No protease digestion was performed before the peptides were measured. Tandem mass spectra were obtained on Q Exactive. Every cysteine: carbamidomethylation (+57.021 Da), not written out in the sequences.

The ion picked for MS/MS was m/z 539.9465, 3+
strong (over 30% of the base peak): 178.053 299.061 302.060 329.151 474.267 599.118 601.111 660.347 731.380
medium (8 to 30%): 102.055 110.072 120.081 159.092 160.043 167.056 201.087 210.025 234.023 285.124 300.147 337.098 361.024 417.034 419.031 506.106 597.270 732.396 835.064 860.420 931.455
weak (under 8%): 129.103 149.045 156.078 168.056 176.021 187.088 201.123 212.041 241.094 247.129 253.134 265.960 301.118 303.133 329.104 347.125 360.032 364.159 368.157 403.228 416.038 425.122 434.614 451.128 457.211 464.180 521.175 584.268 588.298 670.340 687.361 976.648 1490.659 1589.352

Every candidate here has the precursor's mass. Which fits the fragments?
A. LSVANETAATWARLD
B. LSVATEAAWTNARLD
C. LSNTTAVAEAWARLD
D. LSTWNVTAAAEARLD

C, namely LSNTTAVAEAWARLD. Matched fragment ions of the b and y series: 5 for A, 4 for B, 10 for C and 4 for D.

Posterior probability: 99%
Marked peaks:
660.347,y5
474.267,y4
731.380,y6
159.092,imm(W)
860.420,y7
102.055,imm(E)
931.455,y8
687.361,b7
588.298,b6
201.123,b2
247.129,y2
670.340,b7-NH3
403.228,y3